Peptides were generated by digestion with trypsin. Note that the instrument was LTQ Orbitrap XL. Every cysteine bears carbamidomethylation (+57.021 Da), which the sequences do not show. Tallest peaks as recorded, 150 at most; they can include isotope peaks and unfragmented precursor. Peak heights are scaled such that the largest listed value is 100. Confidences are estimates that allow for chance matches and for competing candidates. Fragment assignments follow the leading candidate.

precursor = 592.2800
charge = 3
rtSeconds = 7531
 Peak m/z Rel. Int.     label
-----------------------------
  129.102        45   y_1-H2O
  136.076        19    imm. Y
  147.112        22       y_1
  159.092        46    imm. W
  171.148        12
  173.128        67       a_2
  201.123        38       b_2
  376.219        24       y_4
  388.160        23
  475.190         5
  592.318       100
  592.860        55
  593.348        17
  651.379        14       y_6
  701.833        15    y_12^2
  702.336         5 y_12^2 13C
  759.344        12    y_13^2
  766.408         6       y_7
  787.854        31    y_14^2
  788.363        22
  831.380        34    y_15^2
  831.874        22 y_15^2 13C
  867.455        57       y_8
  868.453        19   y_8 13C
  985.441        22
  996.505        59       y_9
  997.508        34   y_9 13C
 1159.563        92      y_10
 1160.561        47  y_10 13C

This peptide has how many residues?
The peptide is 16 residues long.

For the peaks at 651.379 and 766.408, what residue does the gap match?
The peaks are 115.029 apart, matching aspartate (D) with residue mass 115.027.

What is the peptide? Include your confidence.
#1 LSGN[Deamidated]GWYETDFKTGAK - high

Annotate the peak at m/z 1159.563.
The ion observed at m/z 1159.563 is y_10. It represents the last 10 residues (YETDFKTGAK), charge 1+.

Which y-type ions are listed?
y1, y4, y6, y7, y8, y9, y10, y12, y13, y14 and y15.

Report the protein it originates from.
Putative regulatory protein FmdB zinc ribbon domain-containing protein (PP_1212, Q88NJ5), residues 48 to 63.